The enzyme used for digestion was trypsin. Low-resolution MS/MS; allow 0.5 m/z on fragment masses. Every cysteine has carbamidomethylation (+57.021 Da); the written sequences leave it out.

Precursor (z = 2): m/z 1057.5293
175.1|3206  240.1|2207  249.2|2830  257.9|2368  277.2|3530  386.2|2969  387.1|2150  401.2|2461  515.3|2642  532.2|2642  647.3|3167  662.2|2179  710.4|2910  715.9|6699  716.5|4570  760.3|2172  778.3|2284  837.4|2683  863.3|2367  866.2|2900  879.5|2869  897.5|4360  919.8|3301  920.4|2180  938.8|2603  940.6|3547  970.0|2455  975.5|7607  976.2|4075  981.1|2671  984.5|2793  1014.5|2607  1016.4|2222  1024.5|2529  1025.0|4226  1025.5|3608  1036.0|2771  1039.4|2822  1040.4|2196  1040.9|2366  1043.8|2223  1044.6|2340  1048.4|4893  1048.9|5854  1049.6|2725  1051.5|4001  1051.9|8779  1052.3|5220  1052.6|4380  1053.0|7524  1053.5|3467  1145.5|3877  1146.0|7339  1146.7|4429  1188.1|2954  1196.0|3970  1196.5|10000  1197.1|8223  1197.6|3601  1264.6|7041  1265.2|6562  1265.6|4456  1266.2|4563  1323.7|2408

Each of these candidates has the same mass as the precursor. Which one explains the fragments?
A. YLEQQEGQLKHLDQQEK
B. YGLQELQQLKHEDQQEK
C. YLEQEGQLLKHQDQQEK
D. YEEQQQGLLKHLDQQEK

Candidate A, YLEQQEGQLKHLDQQEK.

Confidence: 0.99
Assignments:
m/z 532.2: y4
m/z 647.3: y5
m/z 760.3: y6
m/z 897.5: y7
m/z 1025.5: y8
m/z 1323.7: y11
m/z 277.2: b2
m/z 662.2: b5
m/z 984.5: b16^2+
m/z 386.2: y3-H2O
m/z 515.3: y4-NH3
m/z 879.5: y7-H2O
m/z 249.2: a2
m/z 976.2: y16^2+ or b8
m/z 1048.9: precursor-H2O^2+